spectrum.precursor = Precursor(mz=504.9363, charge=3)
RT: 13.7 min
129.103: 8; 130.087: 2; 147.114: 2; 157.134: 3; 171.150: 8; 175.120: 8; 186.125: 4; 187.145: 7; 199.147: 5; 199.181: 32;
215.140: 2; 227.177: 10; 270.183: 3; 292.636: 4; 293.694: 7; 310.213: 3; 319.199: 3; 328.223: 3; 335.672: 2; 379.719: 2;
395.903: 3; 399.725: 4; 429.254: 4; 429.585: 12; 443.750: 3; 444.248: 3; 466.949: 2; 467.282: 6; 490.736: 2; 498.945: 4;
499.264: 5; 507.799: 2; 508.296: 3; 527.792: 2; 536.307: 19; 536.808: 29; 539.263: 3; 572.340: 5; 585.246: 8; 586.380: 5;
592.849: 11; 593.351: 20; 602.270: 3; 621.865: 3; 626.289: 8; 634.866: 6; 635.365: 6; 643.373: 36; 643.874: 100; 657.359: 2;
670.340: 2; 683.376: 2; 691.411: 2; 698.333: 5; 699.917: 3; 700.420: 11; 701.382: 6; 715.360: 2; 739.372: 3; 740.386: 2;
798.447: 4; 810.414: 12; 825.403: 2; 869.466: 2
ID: QAMRDIPEGPVTAK, highly likely
PTMs: none; Chemical formula: C64H109N19O21S; Share of listed intensity explained: 14%; Source protein: NADH-quinone oxidoreductase subunit D (nuoD, A0A8S0X0P8); Taxon: Acididesulfobacillus acetoxydans; Measured neutral mass: 1511.787 Da; Order not shown by the fragments: Q1-A2, M3-D5, G9-V11, T12-A13
Assigned peaks: y1 at 147.114 | y3 at 319.199 | y6 at 572.340 | y7 at 701.382 | y8 at 798.447 | y8++ at 399.725 | y12++ at 657.359 | b5 at 602.270 | b6 at 715.360 | y1-H2O at 129.103 | y1-NH3 at 130.087 | y7-H2O at 683.376 | b5-NH3 at 585.246 | b5-H2O++ at 292.636 | b6-NH3 at 698.333 | b9-H2O++ at 490.736 | b10-H2O++ at 539.263 | parent-NH3+++ at 499.264
Another precursor seems to contribute: VVALSGGYSR, charge 2, m/z 504.78; its peaks: y1 at 175.120 | b2 at 199.147 | b3 at 270.183 | y6 at 626.289 | y7 at 739.372 | y8 at 810.414

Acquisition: Source species: Acididesulfobacillus acetoxydans. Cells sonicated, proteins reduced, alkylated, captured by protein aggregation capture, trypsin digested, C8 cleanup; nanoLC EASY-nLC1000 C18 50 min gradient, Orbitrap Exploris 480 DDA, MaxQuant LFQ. Sample conditions: strain: DSM 29876; material: cells; medium: anoxic basal medium with glycerol and yeast extract; time: mid-exponential phase; treatment: sulfate as electron acceptor (20 mM sulfate). The digesting enzyme was trypsin. How were the spectra acquired? On Orbitrap Exploris 480, using HCD.